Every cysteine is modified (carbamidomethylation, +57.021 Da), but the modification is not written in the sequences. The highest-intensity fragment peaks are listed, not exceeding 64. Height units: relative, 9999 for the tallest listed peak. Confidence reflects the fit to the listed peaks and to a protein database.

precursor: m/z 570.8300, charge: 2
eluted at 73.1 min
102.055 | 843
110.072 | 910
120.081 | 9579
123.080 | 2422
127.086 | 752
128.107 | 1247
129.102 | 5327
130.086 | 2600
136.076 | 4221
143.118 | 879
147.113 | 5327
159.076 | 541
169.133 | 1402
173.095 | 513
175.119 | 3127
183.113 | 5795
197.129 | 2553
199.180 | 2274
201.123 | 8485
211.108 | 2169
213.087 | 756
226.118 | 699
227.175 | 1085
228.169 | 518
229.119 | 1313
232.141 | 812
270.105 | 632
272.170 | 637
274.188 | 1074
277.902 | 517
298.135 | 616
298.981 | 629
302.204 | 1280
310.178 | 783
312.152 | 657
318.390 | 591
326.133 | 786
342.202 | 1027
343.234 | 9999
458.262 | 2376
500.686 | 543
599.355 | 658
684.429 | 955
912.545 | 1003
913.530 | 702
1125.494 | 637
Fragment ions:
147.113	y1 +K
343.234	y3 +PV
458.262	y4 +D
684.429	y6 +LI
912.545	y8 +DL
229.119	b2 +EV
129.102	y1-H2O
130.086	y1-NH3
228.169	y2-H2O
211.108	b2-H2O
326.133	b3-H2O
102.055	a1
201.123	a2
342.202	int. DLL
Peptide call: EVDLLIDPVK (confident)
Mods: none
Formula: C52H89N11O17
Theoretical neutral mass: 1139.6438 Da
Cleavages seen: 5 of 9
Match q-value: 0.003
Protein: Aminopeptidase (PHATRDRAFT_29758, B7G824)
Position in protein: 299-308
Measured neutral mass: 1139.645 Da

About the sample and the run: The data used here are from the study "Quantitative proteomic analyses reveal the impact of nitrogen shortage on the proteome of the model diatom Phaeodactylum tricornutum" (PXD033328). Biological source: Phaeodactylum tricornutum. Recorded for this sample: strain: Pt1 CCMP2561; material: cells; time: 7 days. Protein cleavage by trypsin. Fragmentation: HCD; instrument: Q Exactive HF.